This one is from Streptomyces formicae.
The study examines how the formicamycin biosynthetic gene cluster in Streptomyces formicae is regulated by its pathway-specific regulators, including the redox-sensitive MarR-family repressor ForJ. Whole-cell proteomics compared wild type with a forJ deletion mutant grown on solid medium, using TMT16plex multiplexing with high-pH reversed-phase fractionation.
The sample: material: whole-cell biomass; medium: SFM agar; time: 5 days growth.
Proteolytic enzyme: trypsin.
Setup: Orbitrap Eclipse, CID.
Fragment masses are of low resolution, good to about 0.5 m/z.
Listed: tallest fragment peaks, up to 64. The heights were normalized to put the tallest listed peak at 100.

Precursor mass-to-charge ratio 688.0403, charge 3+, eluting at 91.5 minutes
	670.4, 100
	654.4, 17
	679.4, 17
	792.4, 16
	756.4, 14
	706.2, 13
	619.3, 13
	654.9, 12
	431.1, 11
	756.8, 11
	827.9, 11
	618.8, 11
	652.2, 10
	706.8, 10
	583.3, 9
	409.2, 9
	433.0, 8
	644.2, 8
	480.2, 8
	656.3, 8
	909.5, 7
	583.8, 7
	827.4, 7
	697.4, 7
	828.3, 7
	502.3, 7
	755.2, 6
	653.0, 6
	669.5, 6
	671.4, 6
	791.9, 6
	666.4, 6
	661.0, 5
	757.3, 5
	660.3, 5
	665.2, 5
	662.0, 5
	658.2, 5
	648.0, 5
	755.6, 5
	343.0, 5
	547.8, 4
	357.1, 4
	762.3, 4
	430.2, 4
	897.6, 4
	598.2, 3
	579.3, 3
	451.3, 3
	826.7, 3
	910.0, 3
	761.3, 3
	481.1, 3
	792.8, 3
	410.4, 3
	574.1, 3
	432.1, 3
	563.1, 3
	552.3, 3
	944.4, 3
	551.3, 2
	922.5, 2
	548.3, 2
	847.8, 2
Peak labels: 409.2 y3, 410.4 y3 13C, 433.0 b2, 480.2 y4, 481.1 y4 13C, 551.3 y5, 583.3 b10^2+, 618.8 b11^2+, 755.2 y7, 756.4 b14^2+, 792.4 b15^2+, 827.9 b16^2+, 897.6 y9
Likeliest peptide: [TMTpro]-GAFGTVTGVAAAGFAAYAR (good, 90%)
PTMs: a TMTpro tag on the N-terminus; Explained intensity: 21%; From protein: Uncharacterized protein (KY5_0209c, A0A291Q147); Residues: 40-58; Species: Streptomyces formicae; Order not shown by the fragments: G1-A2, F3-A10, G13-F14, Y17-R19